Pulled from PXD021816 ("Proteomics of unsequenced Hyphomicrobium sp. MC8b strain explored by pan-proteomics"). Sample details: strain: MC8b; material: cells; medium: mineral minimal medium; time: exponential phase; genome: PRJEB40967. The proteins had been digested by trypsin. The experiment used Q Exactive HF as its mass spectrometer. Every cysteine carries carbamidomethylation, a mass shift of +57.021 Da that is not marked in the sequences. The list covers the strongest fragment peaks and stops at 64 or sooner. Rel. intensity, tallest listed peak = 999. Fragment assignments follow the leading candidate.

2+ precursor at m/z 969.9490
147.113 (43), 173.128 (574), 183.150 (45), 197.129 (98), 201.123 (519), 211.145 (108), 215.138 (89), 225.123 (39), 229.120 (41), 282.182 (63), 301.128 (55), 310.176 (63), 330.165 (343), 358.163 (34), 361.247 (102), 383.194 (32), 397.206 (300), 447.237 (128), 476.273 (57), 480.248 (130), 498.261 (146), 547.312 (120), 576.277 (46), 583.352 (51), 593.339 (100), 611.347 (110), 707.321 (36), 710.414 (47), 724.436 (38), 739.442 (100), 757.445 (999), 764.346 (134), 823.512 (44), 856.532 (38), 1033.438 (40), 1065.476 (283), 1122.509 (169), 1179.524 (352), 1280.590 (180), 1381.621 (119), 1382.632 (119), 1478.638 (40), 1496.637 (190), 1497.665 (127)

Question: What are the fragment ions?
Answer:
147.113  y1
310.176  y2
447.237  y3
576.277  y4
707.321  y5
764.346  y6
1065.476  y9
1122.509  y10
1179.524  y11
1280.590  y12
1381.621  y13
1496.637  y14
201.123  b2
330.165  b3
1478.638  y14-H2O
173.128  a2
229.120  VE internal
301.128  HY internal
358.163  EID internal
1382.632  y13 iso1

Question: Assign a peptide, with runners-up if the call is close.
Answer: TVEIDTTGGPGFGMEHYK, 0.99

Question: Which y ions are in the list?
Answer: y1, y2, y3, y4, y5, y6, y9, y10, y11, y12, y13 and y14.

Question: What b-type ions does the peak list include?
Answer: b2 and b3.

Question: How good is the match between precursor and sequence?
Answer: +0.3 ppm, based on a calculated m/z of 969.9487.

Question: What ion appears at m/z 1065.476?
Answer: That peak, m/z 1065.476, is y9: the last 9 residues (PGFGMEHYK), charge 1+.